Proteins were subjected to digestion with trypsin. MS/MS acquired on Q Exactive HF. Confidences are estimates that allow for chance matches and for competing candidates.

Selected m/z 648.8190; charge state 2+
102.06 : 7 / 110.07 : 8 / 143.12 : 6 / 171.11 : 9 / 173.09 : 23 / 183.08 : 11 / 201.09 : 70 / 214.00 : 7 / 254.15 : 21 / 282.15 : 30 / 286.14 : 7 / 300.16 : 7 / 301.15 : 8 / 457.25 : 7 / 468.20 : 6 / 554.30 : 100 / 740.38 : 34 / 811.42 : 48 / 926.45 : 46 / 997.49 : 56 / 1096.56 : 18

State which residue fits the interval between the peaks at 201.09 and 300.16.
Difference 99.07, in line with valine (V) (residue mass 99.07).

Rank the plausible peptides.
1. EAVADAWPRPNA, probability 99%

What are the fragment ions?
102.06  a1
143.12  int. AV-28
171.11  int. AV
173.09  a2
183.08  b2-18
201.09  b2
282.15  b3-18
286.14  int. VAD
300.16  b3
301.15  y3
457.25  y4
468.20  b5-18
554.30  y5
740.38  y6
811.42  y7
926.45  y8
997.49  y9
1096.56  y10